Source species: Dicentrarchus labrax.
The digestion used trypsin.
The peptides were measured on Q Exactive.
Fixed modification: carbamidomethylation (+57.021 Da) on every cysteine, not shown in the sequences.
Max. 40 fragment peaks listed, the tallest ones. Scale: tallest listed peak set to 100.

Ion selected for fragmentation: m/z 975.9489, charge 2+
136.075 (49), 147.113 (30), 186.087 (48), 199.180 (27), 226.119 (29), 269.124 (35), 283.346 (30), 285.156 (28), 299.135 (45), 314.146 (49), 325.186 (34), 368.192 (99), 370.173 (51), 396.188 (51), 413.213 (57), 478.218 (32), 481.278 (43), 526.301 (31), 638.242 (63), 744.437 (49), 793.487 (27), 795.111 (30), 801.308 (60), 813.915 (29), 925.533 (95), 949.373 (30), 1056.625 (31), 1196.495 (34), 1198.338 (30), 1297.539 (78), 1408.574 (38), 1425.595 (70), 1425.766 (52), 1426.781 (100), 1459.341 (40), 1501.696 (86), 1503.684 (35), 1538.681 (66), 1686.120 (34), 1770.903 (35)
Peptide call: AGANVLQTFTFYCSEDK
Assignment confidence: almost certain, 99%
Mods: only the fixed ones | Molecular formula: C86H127N21O29S | Intensity explained: 39% | Precursor neutral mass: 1949.883 Da
Interpreted peaks:
147.113	y1+
478.218	y4+
638.242	y5+
801.308	y6+
1196.495	y9+
1297.539	y10+
1425.595	y11+
1538.681	y12+
314.146	b4+
413.213	b5+
526.301	b6+
1408.574	y11-NH3+
396.188	b5-NH3+
285.156	int(ANV)
136.075	imm(Y)